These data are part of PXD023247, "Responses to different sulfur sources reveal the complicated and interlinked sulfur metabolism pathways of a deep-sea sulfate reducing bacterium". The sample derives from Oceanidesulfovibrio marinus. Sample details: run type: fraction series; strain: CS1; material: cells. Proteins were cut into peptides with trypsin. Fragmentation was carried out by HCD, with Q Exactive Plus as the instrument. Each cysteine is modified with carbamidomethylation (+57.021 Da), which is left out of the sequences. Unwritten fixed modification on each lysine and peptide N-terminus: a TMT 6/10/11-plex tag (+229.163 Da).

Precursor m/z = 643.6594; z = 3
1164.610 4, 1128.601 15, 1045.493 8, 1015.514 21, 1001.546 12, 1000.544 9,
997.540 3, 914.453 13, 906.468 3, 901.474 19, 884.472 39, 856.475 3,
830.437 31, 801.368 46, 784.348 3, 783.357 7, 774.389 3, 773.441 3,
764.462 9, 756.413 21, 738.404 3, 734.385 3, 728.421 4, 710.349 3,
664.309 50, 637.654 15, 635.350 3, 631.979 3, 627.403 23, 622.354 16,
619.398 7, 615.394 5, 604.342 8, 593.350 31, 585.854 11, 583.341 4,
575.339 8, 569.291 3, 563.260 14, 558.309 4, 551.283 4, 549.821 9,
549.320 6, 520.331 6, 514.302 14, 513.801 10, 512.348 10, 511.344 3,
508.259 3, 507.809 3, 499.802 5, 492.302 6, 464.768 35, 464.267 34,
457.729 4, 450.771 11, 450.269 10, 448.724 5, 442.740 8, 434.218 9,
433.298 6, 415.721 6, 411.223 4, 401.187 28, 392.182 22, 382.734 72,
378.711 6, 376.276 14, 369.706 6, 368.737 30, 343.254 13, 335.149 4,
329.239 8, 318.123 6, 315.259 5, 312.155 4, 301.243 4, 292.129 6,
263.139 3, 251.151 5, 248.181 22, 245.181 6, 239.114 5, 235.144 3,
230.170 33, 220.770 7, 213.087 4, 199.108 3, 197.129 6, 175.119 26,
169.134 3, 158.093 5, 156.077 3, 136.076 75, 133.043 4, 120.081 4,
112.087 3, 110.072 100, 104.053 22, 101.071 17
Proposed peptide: VYTYQMLHTEVCR
How sure: secure
Mods: only the fixed ones
Molecular formula: C82[13C]4H134N21[15N]O24S2
Mass error: +4.0 ppm
Bonds covered: 12 of 12
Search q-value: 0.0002
Protein: Acetyl-coenzyme A synthetase (acs, A0ABX6NI47)
Residues: 117-129
Precursor neutral mass: 1927.956 Da
Ion assignments:
ion	m/z
H immonium	110.072
Y immonium	136.076
y5	664.309
y6	801.368
b5	884.472
cleaved tag	230.170
b3	593.350
y6++	401.187
y1	175.119
y6-H2O++	392.182
M immonium	104.053
b4	756.413
b6	1015.514
Q immonium	101.071
b7	1128.601
precursor-H2O+++	637.654
y4	563.260
y7	914.453
y3	434.218
b1	329.239
y8	1045.493
b3-H2O	575.339
y6-H2O	783.357
b2	492.302
internal YQ	292.129
y2-NH3	318.123
y1-NH3	158.093
internal LH	251.151
internal HT	239.114
y7-H2O++	448.724
a1	301.243
C(cam) immonium	133.043
y2	335.149
a4	728.421
y7++	457.729
R-NH3 immonium	112.087
b4-H2O	738.404
y6-NH3	784.348
a5	856.475